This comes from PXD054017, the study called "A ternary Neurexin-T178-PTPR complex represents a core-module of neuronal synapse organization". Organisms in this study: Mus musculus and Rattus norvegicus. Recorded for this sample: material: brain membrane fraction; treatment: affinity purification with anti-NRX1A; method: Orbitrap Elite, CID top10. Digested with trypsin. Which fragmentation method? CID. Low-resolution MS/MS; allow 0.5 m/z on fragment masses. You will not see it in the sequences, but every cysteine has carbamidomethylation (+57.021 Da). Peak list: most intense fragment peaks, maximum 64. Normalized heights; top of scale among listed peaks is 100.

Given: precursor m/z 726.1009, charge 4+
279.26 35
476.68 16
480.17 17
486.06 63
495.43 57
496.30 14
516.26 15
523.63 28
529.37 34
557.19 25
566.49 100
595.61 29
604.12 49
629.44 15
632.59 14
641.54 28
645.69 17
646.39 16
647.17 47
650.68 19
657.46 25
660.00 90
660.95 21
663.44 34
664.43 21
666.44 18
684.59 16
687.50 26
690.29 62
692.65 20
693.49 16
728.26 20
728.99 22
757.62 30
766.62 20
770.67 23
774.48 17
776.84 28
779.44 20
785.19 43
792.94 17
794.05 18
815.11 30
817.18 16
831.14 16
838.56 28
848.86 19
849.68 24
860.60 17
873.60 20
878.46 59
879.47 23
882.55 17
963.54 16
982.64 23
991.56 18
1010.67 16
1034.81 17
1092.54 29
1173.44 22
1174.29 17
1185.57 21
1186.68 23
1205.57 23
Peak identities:
y8 963.54
y9 1092.54
y10 1205.57
b4 557.19
b4(2+) 279.26
b8(2+) 495.43
b11(2+) 660.00
b12(2+) 728.26
b12(3+) 486.06
b13(2+) 785.19
b14(2+) 848.86
b14(3+) 566.49
b15(3+) 604.12
b16(3+) 647.17
b17(2+) 1034.81
b17(3+) 690.29
y20(2+) or b10-NH3 1173.44
Sequence: RREDSMVDNSQHLQIEELM[+15.9949]NALEK, 99%
Chemical formula: C118H197N37O44S2
Calculated mass: 2900.3757 Da
Matched intensity: 41%
Bonds covered: 9 of 23
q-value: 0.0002
Measured neutral mass: 2900.374 Da
Order taken from the database: R1-D4, S5-D8, N9-Q11, L18-K24